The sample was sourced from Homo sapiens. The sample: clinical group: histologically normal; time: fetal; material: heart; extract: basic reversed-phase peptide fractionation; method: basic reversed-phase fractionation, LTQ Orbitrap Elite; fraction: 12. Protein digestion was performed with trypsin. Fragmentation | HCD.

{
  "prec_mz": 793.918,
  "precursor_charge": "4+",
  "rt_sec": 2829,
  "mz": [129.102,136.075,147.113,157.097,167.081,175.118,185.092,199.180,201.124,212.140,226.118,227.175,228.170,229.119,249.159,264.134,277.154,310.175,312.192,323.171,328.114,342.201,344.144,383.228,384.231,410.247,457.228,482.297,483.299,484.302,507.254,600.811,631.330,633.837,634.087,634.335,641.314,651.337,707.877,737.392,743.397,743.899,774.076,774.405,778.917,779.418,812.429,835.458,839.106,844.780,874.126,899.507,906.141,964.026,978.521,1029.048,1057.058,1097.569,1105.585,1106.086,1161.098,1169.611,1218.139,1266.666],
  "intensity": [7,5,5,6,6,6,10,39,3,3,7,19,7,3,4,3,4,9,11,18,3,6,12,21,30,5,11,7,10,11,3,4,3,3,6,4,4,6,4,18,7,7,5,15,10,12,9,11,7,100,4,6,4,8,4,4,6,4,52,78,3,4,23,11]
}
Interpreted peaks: 175.118: y1 +R; 631.330: y5; 600.811: y11²⁺; 651.337: y12²⁺ +T; 707.877: y13²⁺ +L; 743.397: y14²⁺ +A; 778.917: y15²⁺ +A; 835.458: y16²⁺ +L; 899.507: y17²⁺ +K; 964.026: y18²⁺ +E; 1057.058: y20²⁺ +GE; 1105.585: y21²⁺ +P; 737.392: y21³⁺; 1169.611: y22²⁺ +Q; 1218.139: y23²⁺ +P; 812.429: y23³⁺; 1266.666: y24²⁺ +P; 844.780: y24³⁺; 906.141: y26³⁺ +PS; 227.175: b2 +IL; 342.201: b3 +D; 457.228: b4 +D; 641.314: b6 +PS; 1161.098: y22-NH3²⁺; 199.180: a2; 157.097: PS-CO internal; 167.081: PS-H2O internal; 185.092: PS internal; 201.124: LD-CO internal; 226.118: PQ internal; 229.119: LD internal; 323.171: PPQ internal; 328.114: DDP internal; 344.144: LDD internal; 507.254: PSPPQ internal; 743.899: y14²⁺ M+1; 779.418: y15²⁺ M+1; 1106.086: y21²⁺ M+1
Proposed peptide: ILDDPSPPQPGEEKLAALTAGGRVEWAQAR
Match probability: 0.99
Modified residues: none | Formula: C139H222N40O45 | Cleavages seen: 18 of 29 | Protein match: Carnitine O-palmitoyltransferase 1, muscle isoform (CPT1B, Q92523) | Taxon: Homo sapiens | Residues the ladder does not order: P5-S6, G11-E12, A20-E25, W26-A29